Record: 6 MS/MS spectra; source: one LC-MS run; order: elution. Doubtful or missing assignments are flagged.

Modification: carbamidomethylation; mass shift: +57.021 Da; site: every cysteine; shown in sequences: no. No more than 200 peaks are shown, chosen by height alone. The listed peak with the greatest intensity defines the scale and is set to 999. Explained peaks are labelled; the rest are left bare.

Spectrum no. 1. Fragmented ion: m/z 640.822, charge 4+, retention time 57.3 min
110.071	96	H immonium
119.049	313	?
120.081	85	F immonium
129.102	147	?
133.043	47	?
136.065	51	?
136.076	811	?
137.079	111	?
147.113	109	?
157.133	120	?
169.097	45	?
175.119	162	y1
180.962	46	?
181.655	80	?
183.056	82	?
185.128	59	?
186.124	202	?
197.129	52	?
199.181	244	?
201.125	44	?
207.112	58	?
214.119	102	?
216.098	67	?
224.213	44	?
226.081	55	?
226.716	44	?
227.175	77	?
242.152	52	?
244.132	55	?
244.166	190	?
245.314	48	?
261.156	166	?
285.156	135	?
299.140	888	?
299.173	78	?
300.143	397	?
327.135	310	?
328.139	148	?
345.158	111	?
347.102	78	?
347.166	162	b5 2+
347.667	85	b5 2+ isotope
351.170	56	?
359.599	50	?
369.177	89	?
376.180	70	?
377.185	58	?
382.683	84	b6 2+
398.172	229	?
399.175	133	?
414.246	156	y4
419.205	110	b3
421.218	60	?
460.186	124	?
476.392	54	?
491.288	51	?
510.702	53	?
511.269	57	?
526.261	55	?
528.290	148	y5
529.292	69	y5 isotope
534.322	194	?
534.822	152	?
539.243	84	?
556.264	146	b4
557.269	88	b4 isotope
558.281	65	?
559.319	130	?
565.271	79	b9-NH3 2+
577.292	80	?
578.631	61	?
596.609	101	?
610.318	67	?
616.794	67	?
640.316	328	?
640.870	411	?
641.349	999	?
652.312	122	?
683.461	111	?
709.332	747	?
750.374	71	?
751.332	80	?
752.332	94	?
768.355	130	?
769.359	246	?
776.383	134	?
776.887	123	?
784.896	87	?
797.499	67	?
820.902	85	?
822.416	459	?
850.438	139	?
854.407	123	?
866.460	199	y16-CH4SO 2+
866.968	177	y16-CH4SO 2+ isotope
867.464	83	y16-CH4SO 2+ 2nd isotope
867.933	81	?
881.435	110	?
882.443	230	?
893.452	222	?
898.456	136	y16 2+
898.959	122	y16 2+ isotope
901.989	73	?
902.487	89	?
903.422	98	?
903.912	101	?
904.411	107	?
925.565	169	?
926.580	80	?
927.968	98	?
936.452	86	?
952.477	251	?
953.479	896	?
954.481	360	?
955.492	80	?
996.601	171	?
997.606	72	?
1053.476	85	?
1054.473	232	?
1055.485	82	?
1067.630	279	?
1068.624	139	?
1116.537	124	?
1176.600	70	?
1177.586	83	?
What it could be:
1. RFDHHAPERPQEASM(ox)LLNPAAR via the M+1 peak (prob. 90%)

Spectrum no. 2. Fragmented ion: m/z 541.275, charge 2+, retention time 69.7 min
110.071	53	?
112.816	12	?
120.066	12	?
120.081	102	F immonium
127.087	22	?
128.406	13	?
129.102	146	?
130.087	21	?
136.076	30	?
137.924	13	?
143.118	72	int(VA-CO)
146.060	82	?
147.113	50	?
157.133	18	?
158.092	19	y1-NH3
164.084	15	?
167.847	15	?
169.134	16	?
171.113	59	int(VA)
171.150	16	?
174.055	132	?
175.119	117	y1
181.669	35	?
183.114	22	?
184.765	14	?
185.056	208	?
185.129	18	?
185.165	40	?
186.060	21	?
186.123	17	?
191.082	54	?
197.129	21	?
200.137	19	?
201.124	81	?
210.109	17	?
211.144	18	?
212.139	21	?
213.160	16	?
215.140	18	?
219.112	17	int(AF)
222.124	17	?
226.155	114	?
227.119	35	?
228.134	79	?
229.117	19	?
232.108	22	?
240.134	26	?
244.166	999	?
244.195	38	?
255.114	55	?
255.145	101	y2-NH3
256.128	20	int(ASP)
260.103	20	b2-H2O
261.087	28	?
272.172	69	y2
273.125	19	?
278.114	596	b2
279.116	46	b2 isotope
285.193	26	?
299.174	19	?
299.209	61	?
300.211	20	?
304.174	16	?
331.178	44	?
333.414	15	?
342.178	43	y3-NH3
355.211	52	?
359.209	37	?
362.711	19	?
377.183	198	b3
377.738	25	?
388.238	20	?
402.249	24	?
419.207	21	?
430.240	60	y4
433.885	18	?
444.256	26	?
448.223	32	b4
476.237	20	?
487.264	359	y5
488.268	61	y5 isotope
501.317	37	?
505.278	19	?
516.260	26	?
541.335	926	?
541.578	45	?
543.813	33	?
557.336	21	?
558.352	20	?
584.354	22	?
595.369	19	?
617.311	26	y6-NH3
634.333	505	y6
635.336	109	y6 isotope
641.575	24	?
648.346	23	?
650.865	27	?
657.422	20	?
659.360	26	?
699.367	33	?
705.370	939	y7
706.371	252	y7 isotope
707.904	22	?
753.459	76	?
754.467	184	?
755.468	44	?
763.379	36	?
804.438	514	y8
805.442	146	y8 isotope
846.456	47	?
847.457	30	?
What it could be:
1. SW(kyn)VAFGASPR (prob. 90%)

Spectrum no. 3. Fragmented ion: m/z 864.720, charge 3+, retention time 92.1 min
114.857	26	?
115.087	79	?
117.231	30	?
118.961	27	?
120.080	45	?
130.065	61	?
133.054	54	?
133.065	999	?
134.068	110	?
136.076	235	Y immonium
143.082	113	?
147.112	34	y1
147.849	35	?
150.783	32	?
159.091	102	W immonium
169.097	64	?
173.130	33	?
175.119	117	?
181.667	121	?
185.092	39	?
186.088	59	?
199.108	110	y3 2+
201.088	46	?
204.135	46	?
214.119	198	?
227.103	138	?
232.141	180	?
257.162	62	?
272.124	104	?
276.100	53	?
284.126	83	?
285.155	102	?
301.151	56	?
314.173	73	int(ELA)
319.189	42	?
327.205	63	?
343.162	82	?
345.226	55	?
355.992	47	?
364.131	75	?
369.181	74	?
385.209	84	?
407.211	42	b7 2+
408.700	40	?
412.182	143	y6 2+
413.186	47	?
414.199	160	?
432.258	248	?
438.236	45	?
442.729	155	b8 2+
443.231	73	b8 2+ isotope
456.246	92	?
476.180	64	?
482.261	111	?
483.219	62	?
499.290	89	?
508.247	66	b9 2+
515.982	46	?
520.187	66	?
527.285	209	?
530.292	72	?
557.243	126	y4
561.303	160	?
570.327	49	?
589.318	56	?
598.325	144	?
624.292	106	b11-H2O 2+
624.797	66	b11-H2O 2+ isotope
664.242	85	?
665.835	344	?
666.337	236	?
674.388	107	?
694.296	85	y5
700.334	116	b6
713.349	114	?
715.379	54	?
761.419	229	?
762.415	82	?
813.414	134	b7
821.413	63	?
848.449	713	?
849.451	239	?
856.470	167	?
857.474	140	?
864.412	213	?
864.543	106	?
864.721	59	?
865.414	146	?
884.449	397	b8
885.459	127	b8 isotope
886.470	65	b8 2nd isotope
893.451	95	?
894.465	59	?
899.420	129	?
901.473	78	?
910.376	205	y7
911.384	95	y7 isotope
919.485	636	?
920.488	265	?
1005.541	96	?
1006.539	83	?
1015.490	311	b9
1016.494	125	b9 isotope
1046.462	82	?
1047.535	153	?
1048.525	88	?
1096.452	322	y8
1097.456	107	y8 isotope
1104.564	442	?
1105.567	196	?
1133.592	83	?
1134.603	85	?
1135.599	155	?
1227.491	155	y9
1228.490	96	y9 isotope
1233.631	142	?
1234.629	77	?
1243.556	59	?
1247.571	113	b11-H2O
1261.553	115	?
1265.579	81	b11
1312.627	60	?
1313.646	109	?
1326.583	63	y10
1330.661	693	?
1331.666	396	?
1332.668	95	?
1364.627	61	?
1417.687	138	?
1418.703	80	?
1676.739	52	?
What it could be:
1. RPTDTELAMYSVMWSEHCSYK via the M+1 peak (prob. 99%)

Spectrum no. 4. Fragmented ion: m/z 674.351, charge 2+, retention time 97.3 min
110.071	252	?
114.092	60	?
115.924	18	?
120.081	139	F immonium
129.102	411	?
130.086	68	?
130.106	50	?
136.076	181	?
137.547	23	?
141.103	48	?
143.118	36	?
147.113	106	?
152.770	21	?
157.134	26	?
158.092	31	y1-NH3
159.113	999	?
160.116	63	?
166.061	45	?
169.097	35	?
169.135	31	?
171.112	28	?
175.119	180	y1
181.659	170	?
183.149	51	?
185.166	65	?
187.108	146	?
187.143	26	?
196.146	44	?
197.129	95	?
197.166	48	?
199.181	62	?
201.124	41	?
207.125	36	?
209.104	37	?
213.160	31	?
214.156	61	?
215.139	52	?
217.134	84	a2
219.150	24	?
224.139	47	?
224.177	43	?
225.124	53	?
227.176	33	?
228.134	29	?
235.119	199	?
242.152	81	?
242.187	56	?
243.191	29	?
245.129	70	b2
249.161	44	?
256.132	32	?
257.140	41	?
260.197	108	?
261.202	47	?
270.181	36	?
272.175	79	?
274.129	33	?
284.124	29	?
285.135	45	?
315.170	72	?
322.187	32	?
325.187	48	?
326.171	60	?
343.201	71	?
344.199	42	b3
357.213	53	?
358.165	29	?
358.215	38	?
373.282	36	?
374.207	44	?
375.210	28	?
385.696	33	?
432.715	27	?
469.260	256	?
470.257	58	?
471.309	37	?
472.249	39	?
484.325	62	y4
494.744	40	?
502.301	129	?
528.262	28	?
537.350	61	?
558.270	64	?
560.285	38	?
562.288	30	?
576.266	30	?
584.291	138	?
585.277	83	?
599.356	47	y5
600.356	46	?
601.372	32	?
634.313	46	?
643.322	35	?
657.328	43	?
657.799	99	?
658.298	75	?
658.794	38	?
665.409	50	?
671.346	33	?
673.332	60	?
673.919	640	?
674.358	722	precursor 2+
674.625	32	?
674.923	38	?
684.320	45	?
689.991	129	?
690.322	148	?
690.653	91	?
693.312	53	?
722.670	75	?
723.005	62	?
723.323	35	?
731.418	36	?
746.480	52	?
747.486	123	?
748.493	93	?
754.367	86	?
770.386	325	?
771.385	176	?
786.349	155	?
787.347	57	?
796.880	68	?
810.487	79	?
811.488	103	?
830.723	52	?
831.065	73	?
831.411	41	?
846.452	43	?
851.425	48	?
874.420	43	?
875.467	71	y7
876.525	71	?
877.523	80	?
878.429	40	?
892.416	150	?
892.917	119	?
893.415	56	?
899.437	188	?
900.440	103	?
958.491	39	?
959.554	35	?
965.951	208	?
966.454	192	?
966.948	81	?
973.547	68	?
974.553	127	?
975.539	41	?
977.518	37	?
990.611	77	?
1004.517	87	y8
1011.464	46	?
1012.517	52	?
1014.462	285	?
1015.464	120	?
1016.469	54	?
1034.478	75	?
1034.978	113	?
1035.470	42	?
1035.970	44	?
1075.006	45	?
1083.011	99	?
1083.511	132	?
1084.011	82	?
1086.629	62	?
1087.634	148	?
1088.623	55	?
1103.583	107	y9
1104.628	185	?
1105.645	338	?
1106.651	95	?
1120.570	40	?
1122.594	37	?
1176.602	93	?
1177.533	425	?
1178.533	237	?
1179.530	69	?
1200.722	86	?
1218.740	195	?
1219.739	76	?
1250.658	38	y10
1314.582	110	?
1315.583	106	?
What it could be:
1. PFVEEFDLPVR (prob. 80%)

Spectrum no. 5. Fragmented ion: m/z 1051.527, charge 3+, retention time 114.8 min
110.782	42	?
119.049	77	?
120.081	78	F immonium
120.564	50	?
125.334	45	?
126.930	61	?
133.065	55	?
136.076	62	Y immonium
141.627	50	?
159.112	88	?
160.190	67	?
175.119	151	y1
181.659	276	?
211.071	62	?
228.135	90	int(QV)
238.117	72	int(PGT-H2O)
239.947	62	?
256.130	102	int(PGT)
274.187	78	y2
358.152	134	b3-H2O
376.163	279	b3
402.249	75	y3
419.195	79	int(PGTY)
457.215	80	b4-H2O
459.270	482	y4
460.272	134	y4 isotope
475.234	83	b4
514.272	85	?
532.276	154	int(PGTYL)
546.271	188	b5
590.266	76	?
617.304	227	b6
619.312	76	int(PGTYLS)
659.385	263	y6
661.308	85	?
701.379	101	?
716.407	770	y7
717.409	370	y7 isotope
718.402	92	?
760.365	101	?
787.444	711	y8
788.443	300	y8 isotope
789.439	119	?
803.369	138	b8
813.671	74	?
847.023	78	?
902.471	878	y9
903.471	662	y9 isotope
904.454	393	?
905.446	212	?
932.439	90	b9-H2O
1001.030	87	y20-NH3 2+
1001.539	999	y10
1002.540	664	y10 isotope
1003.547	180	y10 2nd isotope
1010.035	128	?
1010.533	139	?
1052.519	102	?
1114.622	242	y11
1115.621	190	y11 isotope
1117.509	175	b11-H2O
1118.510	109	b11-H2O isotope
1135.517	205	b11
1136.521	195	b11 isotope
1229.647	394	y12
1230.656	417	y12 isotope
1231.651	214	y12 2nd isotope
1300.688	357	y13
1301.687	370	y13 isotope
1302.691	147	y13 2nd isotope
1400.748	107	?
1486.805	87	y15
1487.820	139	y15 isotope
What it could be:
1. GW(kyn)QVAAGEFGQPGTYLSVADIVDAGSLGQVR (prob. 85%)

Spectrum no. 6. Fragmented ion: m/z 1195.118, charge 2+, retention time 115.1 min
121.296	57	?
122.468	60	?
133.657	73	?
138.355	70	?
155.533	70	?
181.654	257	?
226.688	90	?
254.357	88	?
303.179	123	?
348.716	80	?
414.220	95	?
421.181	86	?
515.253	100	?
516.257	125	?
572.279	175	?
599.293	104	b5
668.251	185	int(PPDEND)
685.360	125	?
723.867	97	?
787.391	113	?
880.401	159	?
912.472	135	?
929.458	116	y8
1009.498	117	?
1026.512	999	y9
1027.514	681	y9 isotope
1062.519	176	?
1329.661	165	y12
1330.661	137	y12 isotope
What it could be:
1. WVQNALSFIGFVPPDENDLVK via the M+1 peak (prob. 90%)

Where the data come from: The origin of the sample is Mycobacterium tuberculosis H37Rv. The peptides result from digestion with trypsin. MS instrument: Orbitrap Eclipse.